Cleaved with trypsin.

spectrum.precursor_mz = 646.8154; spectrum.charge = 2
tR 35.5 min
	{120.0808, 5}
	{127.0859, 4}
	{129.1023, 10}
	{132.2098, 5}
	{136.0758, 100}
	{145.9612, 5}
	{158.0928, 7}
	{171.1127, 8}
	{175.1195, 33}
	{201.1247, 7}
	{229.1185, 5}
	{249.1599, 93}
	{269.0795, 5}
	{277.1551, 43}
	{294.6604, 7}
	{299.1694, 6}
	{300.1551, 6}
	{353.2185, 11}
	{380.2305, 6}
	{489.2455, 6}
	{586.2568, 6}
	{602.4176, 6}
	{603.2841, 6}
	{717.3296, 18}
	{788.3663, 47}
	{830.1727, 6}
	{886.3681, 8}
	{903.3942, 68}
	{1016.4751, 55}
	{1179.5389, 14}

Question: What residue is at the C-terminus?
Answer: It is arginine (R).

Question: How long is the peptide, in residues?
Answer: Residues: 11.

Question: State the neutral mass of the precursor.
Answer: M = (m/z − 1.00728) × 2 = 1291.616 Da.

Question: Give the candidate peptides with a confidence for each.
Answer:
1. IYIDANNNAER, probability 99%

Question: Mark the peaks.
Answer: 136.0758 Y immonium; 158.0928 y1-NH3; 175.1195 y1; 201.1247 internal ID-CO; 229.1185 internal ID; 249.1599 a2; 277.1551 b2; 300.1551 internal IDA; 489.2455 y4; 586.2568 y5-NH3; 603.2841 y5; 717.3296 y6; 788.3663 y7; 886.3681 y8-NH3; 903.3942 y8; 1016.4751 y9; 1179.5389 y10